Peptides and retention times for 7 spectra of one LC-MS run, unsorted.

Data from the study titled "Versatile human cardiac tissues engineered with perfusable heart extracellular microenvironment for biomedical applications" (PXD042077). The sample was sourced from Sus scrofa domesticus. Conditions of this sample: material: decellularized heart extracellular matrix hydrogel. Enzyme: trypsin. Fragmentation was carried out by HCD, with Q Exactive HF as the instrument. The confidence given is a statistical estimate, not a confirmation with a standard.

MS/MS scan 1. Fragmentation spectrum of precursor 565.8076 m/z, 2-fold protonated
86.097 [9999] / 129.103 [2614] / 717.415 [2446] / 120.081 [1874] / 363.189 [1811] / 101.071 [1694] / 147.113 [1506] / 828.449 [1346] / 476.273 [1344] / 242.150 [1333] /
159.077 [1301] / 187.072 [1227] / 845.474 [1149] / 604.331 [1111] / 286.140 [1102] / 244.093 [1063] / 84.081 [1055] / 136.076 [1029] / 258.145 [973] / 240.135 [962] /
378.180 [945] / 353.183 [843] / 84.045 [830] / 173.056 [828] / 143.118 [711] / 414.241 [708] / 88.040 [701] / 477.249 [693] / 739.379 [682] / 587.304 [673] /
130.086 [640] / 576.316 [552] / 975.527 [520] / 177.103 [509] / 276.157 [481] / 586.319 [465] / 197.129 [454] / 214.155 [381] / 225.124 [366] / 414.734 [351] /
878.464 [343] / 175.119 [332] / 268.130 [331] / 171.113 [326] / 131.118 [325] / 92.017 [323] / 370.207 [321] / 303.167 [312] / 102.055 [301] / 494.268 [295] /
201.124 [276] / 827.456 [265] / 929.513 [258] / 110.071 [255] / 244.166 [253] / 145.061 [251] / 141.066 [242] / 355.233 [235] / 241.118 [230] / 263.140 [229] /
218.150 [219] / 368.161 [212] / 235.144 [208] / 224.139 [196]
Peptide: DGLQLQLSEK [99%]
Peaks accounted for: 147.113 [y1], 276.157 [y2], 363.189 [y3], 476.273 [y4], 604.331 [y5], 717.415 [y6], 845.474 [y7], 173.056 [b2], 286.140 [b3], 129.103 [y1-H2O], 130.086 [y1-NH3], 586.319 [y5-H2O], 587.304 [y5-NH3], 827.456 [y7-H2O], 828.449 [y7-NH3], 268.130 [b3-H2O], 88.040 [a1], 145.061 [a2], 258.145 [a3], 143.118 [internal GL-CO], 171.113 [internal GL], 201.124 [internal LS], 214.155 [internal LQ-CO], 242.150 [internal LQ], 355.233 [internal LQL], 370.207 [internal QLQ], 84.045 [imm. E-H2O], 84.081 [imm. K-NH3], 86.097 [imm. L/I], 101.071 [imm. Q], 102.055 [imm. E]
Apparently also in the isolation window: DAGFYVVC[Carbamidomethyl]AK (2+, m/z 565.27): 187.072 [b2], 218.150 [y2], 244.093 [b3], 378.180 [y3], 477.249 [y4], 576.316 [y5], 739.379 [y6]
Retention time: 37.0 min

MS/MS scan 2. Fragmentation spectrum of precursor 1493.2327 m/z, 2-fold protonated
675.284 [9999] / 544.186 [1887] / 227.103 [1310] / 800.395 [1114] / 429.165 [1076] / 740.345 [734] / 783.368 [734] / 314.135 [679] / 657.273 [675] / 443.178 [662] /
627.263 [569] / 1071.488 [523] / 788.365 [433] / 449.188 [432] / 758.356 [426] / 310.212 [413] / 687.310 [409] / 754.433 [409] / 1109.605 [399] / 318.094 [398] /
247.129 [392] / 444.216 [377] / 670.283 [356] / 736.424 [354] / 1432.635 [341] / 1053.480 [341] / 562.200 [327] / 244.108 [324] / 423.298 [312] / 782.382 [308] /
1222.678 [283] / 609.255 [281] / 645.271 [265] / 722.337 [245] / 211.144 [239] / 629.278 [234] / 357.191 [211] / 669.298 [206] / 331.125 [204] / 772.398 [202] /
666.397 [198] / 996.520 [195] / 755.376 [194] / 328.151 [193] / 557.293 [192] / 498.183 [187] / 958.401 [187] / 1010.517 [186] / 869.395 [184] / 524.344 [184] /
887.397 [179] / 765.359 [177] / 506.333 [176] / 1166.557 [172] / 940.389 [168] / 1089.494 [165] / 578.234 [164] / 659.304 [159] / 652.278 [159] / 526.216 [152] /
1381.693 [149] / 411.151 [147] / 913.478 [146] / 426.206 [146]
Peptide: GWISENIPIVITTEPTEDTTIPESDDL [99%]
Peaks accounted for: 247.129 [y2], 449.188 [y4], 578.234 [y5], 675.284 [y6], 788.365 [y7], 1432.635 [y13], 244.108 [b2], 357.191 [b3], 687.310 [b6], 800.395 [b7], 1010.517 [b9], 1109.605 [b10], 1222.678 [b11], 657.273 [y6-H2O], 669.298 [b6-H2O], 670.283 [b6-NH3], 782.382 [b7-H2O], 783.368 [b7-NH3], 772.398 [a7], 211.144 [internal IP], 227.103 [internal EP], 310.212 [internal PIV], 314.135 [internal PES], 318.094 [internal SDD], 328.151 [internal TEP], 331.125 [internal SEN], 423.298 [internal IPIV], 429.165 [internal PESD], 443.178 [internal PTED], 524.344 [internal PIVIT], 544.186 [internal PESDD], 645.271 [internal PTEDTT]
Retention time: 52.0 min

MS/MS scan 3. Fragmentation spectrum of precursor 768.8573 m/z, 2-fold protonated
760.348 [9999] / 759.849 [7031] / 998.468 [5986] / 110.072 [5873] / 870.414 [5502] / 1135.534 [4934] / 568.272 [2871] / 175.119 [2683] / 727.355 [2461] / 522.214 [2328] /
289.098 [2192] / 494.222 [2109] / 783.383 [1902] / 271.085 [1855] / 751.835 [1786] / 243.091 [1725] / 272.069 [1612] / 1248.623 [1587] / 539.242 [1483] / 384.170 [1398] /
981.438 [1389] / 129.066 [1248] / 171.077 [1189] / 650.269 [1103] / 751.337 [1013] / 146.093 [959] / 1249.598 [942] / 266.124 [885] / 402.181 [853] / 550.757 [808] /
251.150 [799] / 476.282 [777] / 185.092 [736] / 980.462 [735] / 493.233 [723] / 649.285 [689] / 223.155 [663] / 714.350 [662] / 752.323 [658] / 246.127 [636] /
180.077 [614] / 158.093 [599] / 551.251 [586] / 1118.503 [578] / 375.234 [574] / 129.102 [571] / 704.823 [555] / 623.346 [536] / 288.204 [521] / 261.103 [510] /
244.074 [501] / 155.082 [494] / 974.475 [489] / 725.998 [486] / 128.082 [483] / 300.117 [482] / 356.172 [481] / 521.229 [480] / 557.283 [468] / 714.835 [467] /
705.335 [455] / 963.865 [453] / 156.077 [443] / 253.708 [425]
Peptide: QC[Carbamidomethyl]IHQSC[Carbamidomethyl]FTSLR [99%]
Peaks accounted for: 175.119 [y1], 288.204 [y2], 375.234 [y3], 476.282 [y4], 623.346 [y5], 783.383 [y6], 870.414 [y7], 998.468 [y8], 1135.534 [y9], 568.272 [y9(2+)], 1248.623 [y10], 704.823 [y11(2+)], 289.098 [b2], 402.181 [b3], 539.242 [b4], 158.093 [y1-NH3], 980.462 [y8-H2O], 981.438 [y8-NH3], 1118.503 [y9-NH3], 271.085 [b2-H2O], 272.069 [b2-NH3], 384.170 [b3-H2O], 521.229 [b4-H2O], 522.214 [b4-NH3], 649.285 [b5-H2O], 650.269 [b5-NH3], 261.103 [a2], 759.849 [parent-H2O(2+)], 760.348 [parent-NH3(2+)], 223.155 [internal IH-CO], 251.150 [internal IH], 266.124 [internal HQ], 110.072 [imm. H]
Retention time: 29.9 min

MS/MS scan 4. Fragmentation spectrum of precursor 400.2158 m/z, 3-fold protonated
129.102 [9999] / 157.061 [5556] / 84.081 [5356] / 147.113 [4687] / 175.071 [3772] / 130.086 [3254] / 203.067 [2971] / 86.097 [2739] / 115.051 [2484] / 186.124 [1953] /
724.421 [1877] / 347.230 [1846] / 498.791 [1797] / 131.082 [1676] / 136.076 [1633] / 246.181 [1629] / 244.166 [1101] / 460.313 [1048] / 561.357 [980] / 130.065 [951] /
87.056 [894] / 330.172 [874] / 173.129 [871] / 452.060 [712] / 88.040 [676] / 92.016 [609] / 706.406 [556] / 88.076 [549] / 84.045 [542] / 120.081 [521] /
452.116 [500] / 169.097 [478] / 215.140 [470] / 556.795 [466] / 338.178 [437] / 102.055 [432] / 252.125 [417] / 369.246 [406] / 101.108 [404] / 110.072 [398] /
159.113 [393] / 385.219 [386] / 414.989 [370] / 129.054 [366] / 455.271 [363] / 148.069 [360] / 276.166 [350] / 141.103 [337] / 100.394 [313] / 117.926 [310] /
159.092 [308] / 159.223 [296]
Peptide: SDSGKYTLTVK [99%]
Peaks accounted for: 147.113 [y1], 246.181 [y2], 347.230 [y3], 460.313 [y4], 561.357 [y5], 724.421 [y6], 455.271 [y8(2+)], 498.791 [y9(2+)], 203.067 [b2], 129.102 [y1-H2O], 130.086 [y1-NH3], 706.406 [y6-H2O], 175.071 [a2], 186.124 [internal GK], 215.140 [internal TL], 84.081 [imm. K-NH3], 86.097 [imm. L/I], 88.040 [imm. D], 101.108 [imm. K], 136.076 [imm. Y]
Retention time: 28.5 min

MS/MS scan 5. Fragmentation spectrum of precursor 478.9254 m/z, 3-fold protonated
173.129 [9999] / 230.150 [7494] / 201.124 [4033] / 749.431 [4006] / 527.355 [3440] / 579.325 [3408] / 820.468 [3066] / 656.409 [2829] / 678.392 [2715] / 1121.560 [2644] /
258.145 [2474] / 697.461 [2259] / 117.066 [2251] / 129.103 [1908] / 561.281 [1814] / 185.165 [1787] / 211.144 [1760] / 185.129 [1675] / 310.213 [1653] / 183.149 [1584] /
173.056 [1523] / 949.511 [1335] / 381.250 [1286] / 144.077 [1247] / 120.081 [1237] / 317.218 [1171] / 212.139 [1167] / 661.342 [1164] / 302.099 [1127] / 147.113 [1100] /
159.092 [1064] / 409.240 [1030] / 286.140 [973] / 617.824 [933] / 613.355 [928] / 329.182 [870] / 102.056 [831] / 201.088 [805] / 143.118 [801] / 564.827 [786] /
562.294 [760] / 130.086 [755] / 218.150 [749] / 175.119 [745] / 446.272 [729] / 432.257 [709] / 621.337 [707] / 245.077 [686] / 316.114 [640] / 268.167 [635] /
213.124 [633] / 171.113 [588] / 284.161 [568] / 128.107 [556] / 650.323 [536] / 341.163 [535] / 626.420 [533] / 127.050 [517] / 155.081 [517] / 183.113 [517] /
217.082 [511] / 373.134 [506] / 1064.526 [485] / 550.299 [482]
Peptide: ISLGDEAAVFREK [99%]
Peaks accounted for: 147.113 [y1], 432.257 [y3], 579.325 [y4], 678.392 [y5], 749.431 [y6], 820.468 [y7], 949.511 [y8], 1121.560 [y10], 561.281 [y10(2+)], 617.824 [y11(2+)], 661.342 [y12(2+)], 201.124 [b2], 129.103 [y1-H2O], 130.086 [y1-NH3], 258.145 [y2-H2O], 562.294 [y4-NH3], 183.113 [b2-H2O], 173.129 [a2], 143.118 [internal LG-CO], 171.113 [internal LG], 173.056 [internal GD], 201.088 [internal EA], 217.082 [internal DE-CO], 245.077 [internal DE], 286.140 [internal LGD], 302.099 [internal GDE], 316.114 [internal DEA], 373.134 [internal GDEA], 102.056 [imm. E], 120.081 [imm. F]
Retention time: 35.8 min

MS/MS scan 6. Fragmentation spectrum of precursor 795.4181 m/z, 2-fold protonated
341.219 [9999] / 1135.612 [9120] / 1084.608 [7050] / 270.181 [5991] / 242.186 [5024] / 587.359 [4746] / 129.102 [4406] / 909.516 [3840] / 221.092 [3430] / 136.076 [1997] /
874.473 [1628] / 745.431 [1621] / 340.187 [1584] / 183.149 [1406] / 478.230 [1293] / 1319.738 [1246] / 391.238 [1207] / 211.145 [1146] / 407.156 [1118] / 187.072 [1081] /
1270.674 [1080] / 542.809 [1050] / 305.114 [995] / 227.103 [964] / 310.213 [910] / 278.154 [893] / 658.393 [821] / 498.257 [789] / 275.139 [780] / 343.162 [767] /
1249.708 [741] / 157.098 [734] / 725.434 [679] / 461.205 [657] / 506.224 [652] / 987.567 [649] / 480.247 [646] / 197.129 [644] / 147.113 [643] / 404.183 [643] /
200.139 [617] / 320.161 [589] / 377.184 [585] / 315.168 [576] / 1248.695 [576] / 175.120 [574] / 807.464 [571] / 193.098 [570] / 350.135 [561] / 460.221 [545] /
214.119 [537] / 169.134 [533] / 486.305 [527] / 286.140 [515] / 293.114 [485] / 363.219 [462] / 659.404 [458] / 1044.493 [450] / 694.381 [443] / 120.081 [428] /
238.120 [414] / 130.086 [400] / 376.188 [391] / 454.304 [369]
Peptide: YGVGEPLESAPVLMK [99%]
Peaks accounted for: 147.113 [y1], 278.154 [y2], 391.238 [y3], 587.359 [y5], 658.393 [y6], 745.431 [y7], 874.473 [y8], 1084.608 [y10], 542.809 [y10(2+)], 1270.674 [y12], 221.092 [b2], 320.161 [b3], 377.184 [b4], 506.224 [b5], 129.102 [y1-H2O], 130.086 [y1-NH3], 193.098 [a2], 478.230 [a5], 214.119 [internal GVG], 286.140 [internal VGE], 310.213 [internal PVL], 340.187 [internal EPL], 343.162 [internal GVGE], 498.257 [internal PLESA], 136.076 [imm. Y]
Retention time: 39.7 min

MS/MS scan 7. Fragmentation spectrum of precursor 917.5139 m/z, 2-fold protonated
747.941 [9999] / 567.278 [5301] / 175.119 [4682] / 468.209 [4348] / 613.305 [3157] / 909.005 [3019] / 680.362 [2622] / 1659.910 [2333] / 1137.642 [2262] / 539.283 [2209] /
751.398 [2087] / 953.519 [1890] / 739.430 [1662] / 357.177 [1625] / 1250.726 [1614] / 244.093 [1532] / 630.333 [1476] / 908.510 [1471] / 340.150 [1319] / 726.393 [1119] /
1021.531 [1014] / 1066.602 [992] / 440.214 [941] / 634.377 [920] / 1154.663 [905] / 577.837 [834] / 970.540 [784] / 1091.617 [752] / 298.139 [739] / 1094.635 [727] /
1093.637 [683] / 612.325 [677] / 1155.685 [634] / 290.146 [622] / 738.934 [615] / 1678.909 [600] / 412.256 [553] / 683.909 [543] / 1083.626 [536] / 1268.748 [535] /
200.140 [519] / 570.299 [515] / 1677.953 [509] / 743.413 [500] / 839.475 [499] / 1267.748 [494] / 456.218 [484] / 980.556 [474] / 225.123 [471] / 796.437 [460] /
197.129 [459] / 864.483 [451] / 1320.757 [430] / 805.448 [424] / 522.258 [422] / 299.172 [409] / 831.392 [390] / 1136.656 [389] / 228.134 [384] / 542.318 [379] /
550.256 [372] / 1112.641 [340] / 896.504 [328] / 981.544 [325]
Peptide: [Gln->pyro-Glu]-QLDQVIAINLLPSRDR [99%]
Peaks accounted for: 175.119 [y1], 290.146 [y2], 630.333 [y5], 743.413 [y6], 970.540 [y8], 1083.626 [y9], 542.318 [y9(2+)], 1154.663 [y10], 577.837 [y10(2+)], 1267.748 [y11], 634.377 [y11(2+)], 683.909 [y12(2+)], 747.941 [y13(2+)], 805.448 [y14(2+)], 225.123 [b2], 340.150 [b3], 468.209 [b4], 567.278 [b5], 680.362 [b6], 751.398 [b7], 864.483 [b8], 1091.617 [b10], 1659.910 [b15], 612.325 [y5-H2O], 613.305 [y5-NH3], 726.393 [y6-NH3], 839.475 [y7-NH3], 953.519 [y8-NH3], 1066.602 [y9-NH3], 1136.656 [y10-H2O], 1137.642 [y10-NH3], 1250.726 [y11-NH3], 738.934 [y13-H2O(2+)], 739.430 [y13-NH3(2+)], 550.256 [b5-NH3], 197.129 [a2], 440.214 [a4], 539.283 [a5], 908.510 [parent-H2O(2+)], 909.005 [parent-NH3(2+)], 200.140 [internal QV-CO], 228.134 [internal QV], 244.093 [internal DQ], 299.172 [internal AIN], 357.177 [internal LDQ], 412.256 [internal QVIA], 456.218 [internal PSRD], 1268.748 [y11 iso1]
Retention time: 46.6 min